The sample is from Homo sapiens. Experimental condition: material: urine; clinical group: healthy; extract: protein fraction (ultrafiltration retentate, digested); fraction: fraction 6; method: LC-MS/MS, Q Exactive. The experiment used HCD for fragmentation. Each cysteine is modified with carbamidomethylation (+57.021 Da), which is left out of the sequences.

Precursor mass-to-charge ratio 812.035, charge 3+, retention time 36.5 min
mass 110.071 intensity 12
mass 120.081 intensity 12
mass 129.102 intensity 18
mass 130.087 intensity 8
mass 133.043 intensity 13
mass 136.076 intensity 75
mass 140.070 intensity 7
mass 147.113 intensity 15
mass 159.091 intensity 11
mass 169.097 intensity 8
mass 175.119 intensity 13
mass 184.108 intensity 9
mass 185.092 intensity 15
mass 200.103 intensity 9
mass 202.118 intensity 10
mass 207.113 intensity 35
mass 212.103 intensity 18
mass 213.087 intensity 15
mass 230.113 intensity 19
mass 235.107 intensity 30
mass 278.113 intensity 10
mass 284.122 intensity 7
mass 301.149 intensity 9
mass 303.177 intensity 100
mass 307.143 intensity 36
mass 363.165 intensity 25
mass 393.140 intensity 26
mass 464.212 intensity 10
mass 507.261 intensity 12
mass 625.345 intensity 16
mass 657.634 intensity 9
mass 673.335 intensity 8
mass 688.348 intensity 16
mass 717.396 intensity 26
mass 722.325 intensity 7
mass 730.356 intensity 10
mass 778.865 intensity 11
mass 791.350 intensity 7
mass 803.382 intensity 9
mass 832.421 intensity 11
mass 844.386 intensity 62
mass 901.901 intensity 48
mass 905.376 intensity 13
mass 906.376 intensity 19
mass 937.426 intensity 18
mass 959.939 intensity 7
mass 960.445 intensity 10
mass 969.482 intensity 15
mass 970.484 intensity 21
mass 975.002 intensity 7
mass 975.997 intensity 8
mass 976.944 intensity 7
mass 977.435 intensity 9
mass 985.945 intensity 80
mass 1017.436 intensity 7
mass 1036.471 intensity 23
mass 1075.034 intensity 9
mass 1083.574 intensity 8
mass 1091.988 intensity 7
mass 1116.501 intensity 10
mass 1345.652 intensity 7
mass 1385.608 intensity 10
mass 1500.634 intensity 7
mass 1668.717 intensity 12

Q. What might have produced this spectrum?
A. YAQTPAN(deam)MFYIVACDNRDQR - 99%

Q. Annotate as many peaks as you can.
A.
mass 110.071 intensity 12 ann n/a
mass 120.081 intensity 12 ann F immonium
mass 129.102 intensity 18 ann n/a
mass 130.087 intensity 8 ann n/a
mass 133.043 intensity 13 ann C(cam) immonium
mass 136.076 intensity 75 ann Y immonium
mass 140.070 intensity 7 ann n/a
mass 147.113 intensity 15 ann n/a
mass 159.091 intensity 11 ann n/a
mass 169.097 intensity 8 ann PA internal
mass 175.119 intensity 13 ann y1
mass 184.108 intensity 9 ann n/a
mass 185.092 intensity 15 ann n/a
mass 200.103 intensity 9 ann AQ internal
mass 202.118 intensity 10 ann QT-CO internal
mass 207.113 intensity 35 ann a2
mass 212.103 intensity 18 ann QT-H2O internal
mass 213.087 intensity 15 ann n/a
mass 230.113 intensity 19 ann QT internal
mass 235.107 intensity 30 ann b2
mass 278.113 intensity 10 ann n/a
mass 284.122 intensity 7 ann PAN(deam) internal
mass 301.149 intensity 9 ann AQT internal
mass 303.177 intensity 100 ann y2
mass 307.143 intensity 36 ann n/a
mass 363.165 intensity 25 ann b3
mass 393.140 intensity 26 ann n/a
mass 464.212 intensity 10 ann b4
mass 507.261 intensity 12 ann n/a
mass 625.345 intensity 16 ann n/a
mass 657.634 intensity 9 ann n/a
mass 673.335 intensity 8 ann n/a
mass 688.348 intensity 16 ann y5
mass 717.396 intensity 26 ann n/a
mass 722.325 intensity 7 ann n/a
mass 730.356 intensity 10 ann n/a
mass 778.865 intensity 11 ann y12²⁺
mass 791.350 intensity 7 ann n/a
mass 803.382 intensity 9 ann y6
mass 832.421 intensity 11 ann n/a
mass 844.386 intensity 62 ann y13²⁺
mass 901.901 intensity 48 ann y14²⁺
mass 905.376 intensity 13 ann n/a
mass 906.376 intensity 19 ann n/a
mass 937.426 intensity 18 ann y15²⁺
mass 959.939 intensity 7 ann n/a
mass 960.445 intensity 10 ann n/a
mass 969.482 intensity 15 ann n/a
mass 970.484 intensity 21 ann n/a
mass 975.002 intensity 7 ann n/a
mass 975.997 intensity 8 ann n/a
mass 976.944 intensity 7 ann y16-H2O²⁺
mass 977.435 intensity 9 ann y16-NH3²⁺
mass 985.945 intensity 80 ann y16²⁺
mass 1017.436 intensity 7 ann n/a
mass 1036.471 intensity 23 ann y17²⁺
mass 1075.034 intensity 9 ann n/a
mass 1083.574 intensity 8 ann n/a
mass 1091.988 intensity 7 ann y18-NH3²⁺
mass 1116.501 intensity 10 ann n/a
mass 1345.652 intensity 7 ann n/a
mass 1385.608 intensity 10 ann n/a
mass 1500.634 intensity 7 ann n/a
mass 1668.717 intensity 12 ann n/a
Likely interfering peptide: YNDFLHDPLSLCK, charge 2, m/z 811.39; its peaks: 147.113 y1, 278.113 b2, 307.143 y2, 393.140 b3, 507.261 y4, 717.396 y6, 832.421 y7, 905.376 b7, 969.482 y8